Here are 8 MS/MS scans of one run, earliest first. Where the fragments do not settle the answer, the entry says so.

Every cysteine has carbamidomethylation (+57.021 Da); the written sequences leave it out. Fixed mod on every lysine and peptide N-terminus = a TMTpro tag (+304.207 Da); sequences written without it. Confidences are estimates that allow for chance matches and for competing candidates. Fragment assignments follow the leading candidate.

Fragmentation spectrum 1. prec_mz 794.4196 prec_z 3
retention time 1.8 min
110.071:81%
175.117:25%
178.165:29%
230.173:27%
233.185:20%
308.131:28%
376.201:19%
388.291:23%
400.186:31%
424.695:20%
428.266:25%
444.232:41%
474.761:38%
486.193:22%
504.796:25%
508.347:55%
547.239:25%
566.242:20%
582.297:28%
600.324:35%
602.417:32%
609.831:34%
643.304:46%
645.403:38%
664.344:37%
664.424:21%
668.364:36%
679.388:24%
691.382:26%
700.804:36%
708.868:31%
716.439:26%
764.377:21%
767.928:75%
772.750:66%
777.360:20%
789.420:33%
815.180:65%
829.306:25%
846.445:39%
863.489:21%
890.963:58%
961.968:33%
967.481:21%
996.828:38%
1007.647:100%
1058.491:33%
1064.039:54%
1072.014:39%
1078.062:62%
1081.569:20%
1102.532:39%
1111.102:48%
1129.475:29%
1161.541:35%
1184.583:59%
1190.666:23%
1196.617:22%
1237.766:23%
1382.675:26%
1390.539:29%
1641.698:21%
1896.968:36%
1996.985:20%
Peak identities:
y2: 508.347
y3: 645.403
y4: 716.439
y5: 863.489
y7(2+): 582.297
b3: 602.417
y5-NH3: 846.445
b8-H2O(2+): 600.324
imm H: 110.071
Likeliest peptide: ALLNNSHYYHM[Oxidation]AHGK isolated at M+1 (confidence 30%) / something unlisted (confidence 70%)

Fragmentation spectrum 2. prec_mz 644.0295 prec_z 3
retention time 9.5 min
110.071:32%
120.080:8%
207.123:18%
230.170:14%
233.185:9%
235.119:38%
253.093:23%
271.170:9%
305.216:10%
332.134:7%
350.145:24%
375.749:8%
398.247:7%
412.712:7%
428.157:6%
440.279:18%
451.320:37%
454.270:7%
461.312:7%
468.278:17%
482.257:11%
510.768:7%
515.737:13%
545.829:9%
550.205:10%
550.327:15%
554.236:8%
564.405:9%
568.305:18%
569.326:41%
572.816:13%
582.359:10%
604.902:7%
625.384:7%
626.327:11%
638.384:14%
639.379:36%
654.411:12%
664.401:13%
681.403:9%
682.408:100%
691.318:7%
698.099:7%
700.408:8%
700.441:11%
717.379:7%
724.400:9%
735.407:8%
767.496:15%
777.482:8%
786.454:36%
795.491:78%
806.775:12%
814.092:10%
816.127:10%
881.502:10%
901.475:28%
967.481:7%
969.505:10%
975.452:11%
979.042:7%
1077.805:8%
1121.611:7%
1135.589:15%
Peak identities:
y1: 451.320
y2: 582.359
y3: 639.379
y4: 786.454
y5: 901.475
y7: 1135.589
b1: 468.278
b2: 569.326
b3: 682.408
b4: 795.491
b7(2+): 572.816
y6-H2O(2+): 510.768
b3-H2O: 664.401
b4-H2O: 777.482
a1: 440.279
a3: 654.411
a4: 767.496
int PH-CO: 207.123
int PH: 235.119
int HD: 253.093
int PHD: 350.145
int PHDFG: 554.236
imm H: 110.071
imm F: 120.080
whole tag: 305.216
Likeliest peptide: YTLIPHDFGMK (confidence 99%)
Modified residues: only the fixed ones
Elemental formula: C78[13C]14H142N16[15N]4O22S
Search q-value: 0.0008
Species: Homo sapiens

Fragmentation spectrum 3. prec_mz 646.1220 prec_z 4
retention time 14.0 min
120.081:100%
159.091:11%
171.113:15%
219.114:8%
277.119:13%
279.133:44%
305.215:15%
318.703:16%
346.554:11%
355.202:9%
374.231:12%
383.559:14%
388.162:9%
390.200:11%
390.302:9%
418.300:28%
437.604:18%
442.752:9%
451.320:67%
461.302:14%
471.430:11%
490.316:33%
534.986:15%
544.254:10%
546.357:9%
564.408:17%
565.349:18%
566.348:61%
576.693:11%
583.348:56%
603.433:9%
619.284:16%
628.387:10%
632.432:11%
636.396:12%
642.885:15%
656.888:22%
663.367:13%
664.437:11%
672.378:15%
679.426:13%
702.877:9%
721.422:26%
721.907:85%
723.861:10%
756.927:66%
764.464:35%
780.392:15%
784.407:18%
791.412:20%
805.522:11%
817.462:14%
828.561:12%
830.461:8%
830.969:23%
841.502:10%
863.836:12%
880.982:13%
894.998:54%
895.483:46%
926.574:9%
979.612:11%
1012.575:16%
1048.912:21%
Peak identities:
y1: 451.320
y2: 566.348
y3: 679.426
b3: 979.612
b3(2+): 490.316
b4(2+): 583.348
b5(2+): 656.888
b6(2+): 721.422
b7(2+): 756.927
b8(2+): 830.461
b9(2+): 894.998
int FEI: 390.200
imm F: 120.081
imm W: 159.091
whole tag: 305.215
b8(2+) isotope: 830.969
Likeliest peptide: KQNWFEAFEILDK isolated at M+1 (confidence 99%)
Modified residues: only the fixed ones
Elemental formula: C103[13C]21H189N21[15N]6O31
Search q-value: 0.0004
Species: Homo sapiens

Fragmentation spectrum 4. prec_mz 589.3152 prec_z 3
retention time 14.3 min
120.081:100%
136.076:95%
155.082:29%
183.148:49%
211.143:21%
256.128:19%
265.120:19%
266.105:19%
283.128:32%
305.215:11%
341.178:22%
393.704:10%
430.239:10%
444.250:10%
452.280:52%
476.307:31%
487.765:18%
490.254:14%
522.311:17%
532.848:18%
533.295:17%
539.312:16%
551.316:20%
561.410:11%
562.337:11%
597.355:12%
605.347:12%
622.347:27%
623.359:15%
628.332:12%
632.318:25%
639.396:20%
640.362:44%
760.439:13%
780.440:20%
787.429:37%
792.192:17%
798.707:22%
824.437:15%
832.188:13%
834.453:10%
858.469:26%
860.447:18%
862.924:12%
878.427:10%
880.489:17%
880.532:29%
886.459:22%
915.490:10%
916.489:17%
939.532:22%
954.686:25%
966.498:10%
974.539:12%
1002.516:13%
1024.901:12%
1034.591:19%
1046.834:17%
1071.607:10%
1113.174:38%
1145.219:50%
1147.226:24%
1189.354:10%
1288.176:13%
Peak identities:
y2: 283.128
b1: 452.280
b2: 539.312
b3: 640.362
b4: 787.429
b5: 858.469
b6: 915.490
b7: 1002.516
y2-H2O: 265.120
b3-H2O: 622.347
int TGP: 256.128
imm F: 120.081
imm Y: 136.076
whole tag: 305.215
Likeliest peptide: FSTFAGSITGPLYT (confidence 99%)
Modified residues: only the fixed ones
Elemental formula: C77[13C]7H125N15[15N]2O24
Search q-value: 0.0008
Species: Homo sapiens

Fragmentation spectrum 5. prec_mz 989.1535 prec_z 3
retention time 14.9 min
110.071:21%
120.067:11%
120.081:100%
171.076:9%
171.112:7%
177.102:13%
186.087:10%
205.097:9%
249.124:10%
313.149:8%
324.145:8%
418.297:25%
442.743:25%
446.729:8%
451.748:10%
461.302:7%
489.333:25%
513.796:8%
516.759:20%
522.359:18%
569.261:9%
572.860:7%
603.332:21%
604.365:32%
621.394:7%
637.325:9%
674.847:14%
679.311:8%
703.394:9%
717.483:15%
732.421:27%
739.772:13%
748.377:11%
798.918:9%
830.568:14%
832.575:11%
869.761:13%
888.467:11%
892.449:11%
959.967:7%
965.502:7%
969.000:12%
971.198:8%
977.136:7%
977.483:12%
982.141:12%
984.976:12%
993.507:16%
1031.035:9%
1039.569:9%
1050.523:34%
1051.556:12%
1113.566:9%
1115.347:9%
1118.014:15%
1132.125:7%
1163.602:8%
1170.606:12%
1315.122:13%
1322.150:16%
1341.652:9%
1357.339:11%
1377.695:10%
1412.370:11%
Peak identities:
y1: 120.067
y6: 569.261
y14(2+): 679.311
b1: 418.297
b2: 489.333
b3: 604.365
b4: 732.421
b5: 892.449
b6: 993.507
b7: 1050.523
b8: 1163.602
b17(2+): 1113.566
b19(2+): 1170.606
y2-H2O: 249.124
b16-H2O(2+): 1031.035
b24-NH3(2+): 1341.652
a6: 965.502
int GL: 171.112
int GF-CO: 177.102
int QG: 186.087
int GF: 205.097
imm H: 110.071
imm F: 120.081
Likeliest peptide: LADQCTGLQGFLVFHSFGGGTGSGFT (confidence 99%)
Modified residues: only the fixed ones
Elemental formula: C127[13C]7H198N32[15N]2O40S
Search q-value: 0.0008

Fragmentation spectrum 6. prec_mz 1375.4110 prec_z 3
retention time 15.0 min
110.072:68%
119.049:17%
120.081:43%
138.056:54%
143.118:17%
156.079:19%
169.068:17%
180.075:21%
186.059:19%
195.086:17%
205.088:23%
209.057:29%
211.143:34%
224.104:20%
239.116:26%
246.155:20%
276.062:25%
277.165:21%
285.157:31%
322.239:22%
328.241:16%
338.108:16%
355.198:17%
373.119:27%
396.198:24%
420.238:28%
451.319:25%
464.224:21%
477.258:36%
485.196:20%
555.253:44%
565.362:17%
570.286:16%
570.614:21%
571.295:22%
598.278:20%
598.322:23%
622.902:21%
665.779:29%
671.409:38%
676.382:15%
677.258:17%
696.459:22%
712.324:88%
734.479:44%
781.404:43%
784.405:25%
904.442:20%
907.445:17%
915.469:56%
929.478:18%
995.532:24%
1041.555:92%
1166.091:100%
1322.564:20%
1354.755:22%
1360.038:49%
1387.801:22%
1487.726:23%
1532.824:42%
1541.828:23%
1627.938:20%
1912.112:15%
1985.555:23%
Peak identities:
y1: 451.319
y16: 1912.112
y27(2+): 1541.828
b1: 420.238
b4: 781.404
b6: 1041.555
y10-NH3(2+): 671.409
y23-H2O(2+): 1354.755
y27-H2O(2+): 1532.824
imm F: 120.081
Likeliest peptide: DVFDFIPGSDQLNVISCQGLAPSQGRPGLSLVK isolated at M+1 (confidence 60%) / something unlisted (confidence 40%)

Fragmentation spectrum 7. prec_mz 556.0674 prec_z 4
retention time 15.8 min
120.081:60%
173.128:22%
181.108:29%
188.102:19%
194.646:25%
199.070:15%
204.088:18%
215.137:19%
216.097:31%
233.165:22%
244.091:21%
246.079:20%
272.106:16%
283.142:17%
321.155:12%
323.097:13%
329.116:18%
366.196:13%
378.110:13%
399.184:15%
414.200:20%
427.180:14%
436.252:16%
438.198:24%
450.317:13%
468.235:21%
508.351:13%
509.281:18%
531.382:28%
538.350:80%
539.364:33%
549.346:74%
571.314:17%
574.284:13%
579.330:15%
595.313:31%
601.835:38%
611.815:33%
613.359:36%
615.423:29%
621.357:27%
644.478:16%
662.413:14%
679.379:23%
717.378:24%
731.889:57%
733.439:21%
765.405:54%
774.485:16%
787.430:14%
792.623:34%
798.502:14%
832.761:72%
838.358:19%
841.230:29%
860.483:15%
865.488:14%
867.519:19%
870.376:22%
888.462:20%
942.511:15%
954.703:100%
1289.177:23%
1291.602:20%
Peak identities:
y2: 538.350
y4: 798.502
y8(2+): 621.357
b1: 436.252
b2: 549.346
b4: 765.405
y5-H2O: 867.519
b5-H2O: 860.483
imm F: 120.081
Likeliest peptide: MLESITNELSLFSK isolated at M+1 (confidence 65%) / something unlisted (confidence 35%)

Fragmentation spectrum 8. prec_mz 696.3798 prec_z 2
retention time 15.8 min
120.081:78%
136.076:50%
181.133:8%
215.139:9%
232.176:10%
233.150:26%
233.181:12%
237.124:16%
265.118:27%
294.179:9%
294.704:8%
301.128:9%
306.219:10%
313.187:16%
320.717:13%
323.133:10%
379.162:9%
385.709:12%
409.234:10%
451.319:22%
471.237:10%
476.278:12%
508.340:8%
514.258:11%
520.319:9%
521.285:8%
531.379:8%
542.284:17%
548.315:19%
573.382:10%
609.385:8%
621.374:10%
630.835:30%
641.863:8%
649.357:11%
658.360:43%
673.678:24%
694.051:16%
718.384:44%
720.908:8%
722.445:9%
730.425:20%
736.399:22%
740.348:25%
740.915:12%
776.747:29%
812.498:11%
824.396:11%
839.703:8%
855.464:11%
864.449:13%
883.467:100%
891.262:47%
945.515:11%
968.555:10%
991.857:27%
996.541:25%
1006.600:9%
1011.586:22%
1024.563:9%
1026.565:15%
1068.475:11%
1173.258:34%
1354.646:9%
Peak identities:
y2: 233.150
b2: 548.315
b3: 649.357
b4: 736.399
b5: 883.467
b6: 996.541
y2-H2O: 215.139
b4-H2O: 718.384
a2: 520.319
a3: 621.374
a5: 855.464
a6: 968.555
imm F: 120.081
imm Y: 136.076
Likeliest peptide: GWTSFIYTI (confidence 99%)
Modified residues: only the fixed ones
Elemental formula: C62[13C]7H99N11[15N]2O17
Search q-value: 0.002
Species: Homo sapiens

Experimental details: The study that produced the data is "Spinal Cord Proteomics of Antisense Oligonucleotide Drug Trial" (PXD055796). The origin of the sample is Homo sapiens. Sample conditions: run type: fraction series; material: spinal cord tissue; extract: high-pH reversed-phase peptide fraction; fraction: 23. The proteins had been digested by trypsin. The spectra come from Orbitrap Astral, and fragmentation was by HCD.